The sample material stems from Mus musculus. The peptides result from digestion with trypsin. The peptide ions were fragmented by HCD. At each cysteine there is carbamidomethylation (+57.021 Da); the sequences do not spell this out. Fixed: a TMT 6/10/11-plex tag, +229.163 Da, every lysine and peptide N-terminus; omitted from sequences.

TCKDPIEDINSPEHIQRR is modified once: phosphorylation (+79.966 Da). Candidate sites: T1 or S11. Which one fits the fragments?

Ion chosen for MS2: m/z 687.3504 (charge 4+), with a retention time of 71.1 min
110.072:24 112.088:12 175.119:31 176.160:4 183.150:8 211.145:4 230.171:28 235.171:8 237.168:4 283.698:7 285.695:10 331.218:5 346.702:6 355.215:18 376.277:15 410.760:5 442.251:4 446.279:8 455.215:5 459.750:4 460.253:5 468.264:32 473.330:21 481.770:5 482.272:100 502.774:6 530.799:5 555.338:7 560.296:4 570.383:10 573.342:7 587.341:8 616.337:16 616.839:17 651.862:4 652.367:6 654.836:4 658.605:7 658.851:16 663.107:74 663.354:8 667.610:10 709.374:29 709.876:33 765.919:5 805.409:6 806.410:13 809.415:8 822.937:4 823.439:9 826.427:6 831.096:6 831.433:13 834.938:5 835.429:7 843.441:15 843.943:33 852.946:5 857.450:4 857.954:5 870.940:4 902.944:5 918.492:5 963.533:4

Localization to S11 is in line with b4++ at 482.272, b6++ at 587.341 and b8++ at 709.374; localization to T1 is not. The position is S11, as in TCKDPIEDINS[Phospho]PEHIQRR.

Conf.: 0.99
Peak assignments:
y1 175.119
y5++ 355.215
y7++ 468.264
b1 331.218
b4 963.533
b4++ 482.272
b5++ 530.799
b6++ 587.341
b7++ 651.862
b8++ 709.374
b9++ 765.919
b10++ 822.937
y3-NH3 442.251
y4-NH3 555.338
y5-NH3++ 346.702
y7-NH3 918.492
y7-NH3++ 459.750
y8-H3PO4++ 502.774
y10-H3PO4++ 616.337
y14-H3PO4++ 843.441
b11-H3PO4++ 857.450
int(PI-CO) 183.150
int(PI) 211.145
int(DPIE) 455.215
Imm-H 110.072
Imm-R-NH3 112.088
whole tag 230.171
y10-H3PO4++ 13C 616.839
b7++ 13C 652.367
b8++ 13C 709.876
b11-H3PO4++ 13C 857.954